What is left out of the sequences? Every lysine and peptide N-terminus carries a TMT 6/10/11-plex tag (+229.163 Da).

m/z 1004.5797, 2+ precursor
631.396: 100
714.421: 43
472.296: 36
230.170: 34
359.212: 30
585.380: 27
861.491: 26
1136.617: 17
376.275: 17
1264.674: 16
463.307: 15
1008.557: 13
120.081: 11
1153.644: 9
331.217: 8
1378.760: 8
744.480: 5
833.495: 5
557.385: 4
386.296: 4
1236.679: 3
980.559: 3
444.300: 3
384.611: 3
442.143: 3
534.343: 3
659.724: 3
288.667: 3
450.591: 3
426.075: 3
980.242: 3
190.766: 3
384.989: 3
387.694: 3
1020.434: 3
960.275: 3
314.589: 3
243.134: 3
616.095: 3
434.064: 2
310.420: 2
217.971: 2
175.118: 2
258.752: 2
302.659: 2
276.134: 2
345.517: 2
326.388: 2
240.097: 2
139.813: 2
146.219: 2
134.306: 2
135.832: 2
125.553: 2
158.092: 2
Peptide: ELLEFFQQIPASK
Chance of being right: 99%
Mods: only the fixed ones; Molecular formula: C89[13C]8H152N18[15N]2O25; Monoisotopic mass: 2007.1447 Da; Precursor error: +0.1 ppm; Share of listed intensity explained: 82%; Bond coverage: 12 of 12; Taxon: Drosophila melanogaster; Neutral mass: 2007.145 Da; Order taken from the database: none
Assigned peaks: 631.396 (y4); 714.421 (b4); 472.296 (b2); 230.170 (cleaved tag); 359.212 (b1); 585.380 (b3); 861.491 (b5); 1136.617 (b7); 376.275 (y1); 1264.674 (b8); 463.307 (y2); 1008.557 (b6); 120.081 (imm F); 331.217 (a1); 744.480 (y5); 833.495 (a5); 557.385 (a3); 1236.679 (a8); 980.559 (a6); 444.300 (a2); 534.343 (y3); 243.134 (int LE); 276.134 (int FQ)

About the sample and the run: The sample analysed here came from Drosophila melanogaster. The sample: run type: fraction series; strain: w1118; material: thorax (skeletal muscle), male; mixed conditions: age 1 week and 8 weeks; fraction: 10. The enzyme used for digestion was trypsin. Fragmentation was carried out by HCD, with Orbitrap Fusion as the instrument.